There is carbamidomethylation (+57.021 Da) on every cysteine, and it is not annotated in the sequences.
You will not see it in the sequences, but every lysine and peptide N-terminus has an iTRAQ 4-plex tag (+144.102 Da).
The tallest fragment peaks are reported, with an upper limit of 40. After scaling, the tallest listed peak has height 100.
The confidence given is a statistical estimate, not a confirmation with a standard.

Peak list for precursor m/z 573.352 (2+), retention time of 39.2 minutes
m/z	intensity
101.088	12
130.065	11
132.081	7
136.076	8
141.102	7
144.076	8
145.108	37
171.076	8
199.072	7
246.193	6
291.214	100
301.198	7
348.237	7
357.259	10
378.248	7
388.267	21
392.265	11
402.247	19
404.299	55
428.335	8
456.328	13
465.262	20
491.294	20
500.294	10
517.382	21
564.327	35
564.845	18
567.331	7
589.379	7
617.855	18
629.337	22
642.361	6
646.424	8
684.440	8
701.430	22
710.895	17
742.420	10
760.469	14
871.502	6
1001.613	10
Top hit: LQNEILK (good, 90%)
PTMs: only the fixed ones
Molecular formula: C46[13C]6H92N12[15N]2O14
Monoisotopic mass: 1144.7059 Da
Explained intensity: 47%
Order taken from the database: L1-Q2
Peak assignments: 291.214 [y1] | 404.299 [y2] | 517.382 [y3] | 646.424 [y4] | 760.469 [y5] | 500.294 [b3] | 629.337 [b4] | 742.420 [b5] | 871.502 [y6-NH3] | 564.845 [parent-NH3²⁺] | 145.108 [cleaved tag]

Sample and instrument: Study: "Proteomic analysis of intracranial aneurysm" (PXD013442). The sample was prepared from Homo sapiens. Conditions of this sample: material: brain vessel tissue; groups in itraq mix: control and three intracranial aneurysm subgroups (pooled). Peptides were produced with trypsin as the protease. Instrument = LTQ Orbitrap; fragmentation = HCD.